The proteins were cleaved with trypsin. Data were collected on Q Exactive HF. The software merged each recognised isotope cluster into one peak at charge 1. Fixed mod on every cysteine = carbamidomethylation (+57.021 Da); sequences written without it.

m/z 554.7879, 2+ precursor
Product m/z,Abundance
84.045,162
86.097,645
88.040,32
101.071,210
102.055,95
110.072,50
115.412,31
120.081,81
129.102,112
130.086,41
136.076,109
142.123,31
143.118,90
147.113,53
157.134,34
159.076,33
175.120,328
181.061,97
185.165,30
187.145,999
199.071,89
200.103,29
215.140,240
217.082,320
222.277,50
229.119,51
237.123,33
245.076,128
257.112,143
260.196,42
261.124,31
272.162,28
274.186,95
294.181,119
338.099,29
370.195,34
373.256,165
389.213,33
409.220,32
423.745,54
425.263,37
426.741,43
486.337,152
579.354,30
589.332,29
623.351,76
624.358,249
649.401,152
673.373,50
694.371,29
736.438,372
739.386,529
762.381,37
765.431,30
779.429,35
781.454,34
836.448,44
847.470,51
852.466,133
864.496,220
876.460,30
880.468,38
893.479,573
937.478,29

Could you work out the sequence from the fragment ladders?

The precursor at m/z 554.7879, charge 2+, has a neutral mass of 1107.561 Da.

With water plus a proton (19.018) as the starting point, the y ladder from the C-terminus reads:
y1 175.120: +156.102 = R
y2 274.186: +99.066 = V
y3 373.256: +99.070 = V
y4 486.337: +113.081 = L/I
y5 649.401: +163.064 = Y
y6 736.438: +87.037 = S
y7 864.496: +128.058 = Q
Going from the last y ion to the whole peptide (MH+): 244.07 = possibly D + E, or M(+15.99) + P

From these steps alone: (244.07 Da)QSYLVVR. Read L as L or I.

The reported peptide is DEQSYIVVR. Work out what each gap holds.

DE accounts for the 244.07 gap (calc. 244.070).
The peptide's calculated mass is 1107.556 Da.

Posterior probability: 99%
Peaks accounted for: 84.045 is imm(E-H2O); 86.097 is imm(L/I); 88.040 is a1; 101.071 is imm(Q); 102.055 is imm(E); 136.076 is imm(Y); 175.120 is y1; 217.082 is a2; 245.076 is b2; 274.186 is y2; 373.256 is y3; 423.745 is y7-H2O++; 486.337 is y4; 649.401 is y5; 736.438 is y6; 847.470 is y7-NH3; 864.496 is y7